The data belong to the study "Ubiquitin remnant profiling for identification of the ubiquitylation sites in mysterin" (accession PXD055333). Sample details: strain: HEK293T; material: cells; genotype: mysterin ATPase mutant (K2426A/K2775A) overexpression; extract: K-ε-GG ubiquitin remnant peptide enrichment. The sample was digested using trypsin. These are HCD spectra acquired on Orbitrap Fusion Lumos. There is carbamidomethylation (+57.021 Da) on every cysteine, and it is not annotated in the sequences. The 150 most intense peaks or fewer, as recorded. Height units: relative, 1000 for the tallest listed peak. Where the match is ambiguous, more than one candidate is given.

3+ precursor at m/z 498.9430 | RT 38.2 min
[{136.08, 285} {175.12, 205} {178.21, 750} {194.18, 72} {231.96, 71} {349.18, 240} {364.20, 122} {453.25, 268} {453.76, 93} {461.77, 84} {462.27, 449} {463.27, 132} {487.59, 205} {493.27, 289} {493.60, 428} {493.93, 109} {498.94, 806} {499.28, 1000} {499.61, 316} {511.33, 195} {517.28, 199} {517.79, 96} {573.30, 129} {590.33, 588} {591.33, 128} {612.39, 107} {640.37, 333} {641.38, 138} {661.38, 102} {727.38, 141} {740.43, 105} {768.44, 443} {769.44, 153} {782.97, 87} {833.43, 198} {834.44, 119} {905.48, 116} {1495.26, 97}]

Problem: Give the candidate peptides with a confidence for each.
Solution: {"RLLQEQHQLSSR": "99%"}

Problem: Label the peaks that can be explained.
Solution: y_1 +R = 175.12, y_3 +SS = 349.18, y_4 +L = 462.27, y_5 +Q = 590.33, y_6 +H = 727.38, y_6 2+ = 364.20, b_4 = 511.33, b_5 +E = 640.37, b_6 +Q = 768.44, b_7 2+ +H = 453.25, b_8 2+ +Q = 517.28, y_5-NH3 = 573.30, precursor-NH3 3+ = 493.27, precursor 3+ = 498.94, b_7 2+ M+1 = 453.76, y_4 M+1 = 463.27, precursor-NH3 3+ M+1 = 493.60, precursor-NH3 3+ M+2 = 493.93, precursor 3+ M+1 = 499.28, precursor 3+ M+2 = 499.61, b_8 2+ M+1 = 517.79, y_5 M+1 = 591.33, b_5 M+1 = 641.38, b_6 M+1 = 769.44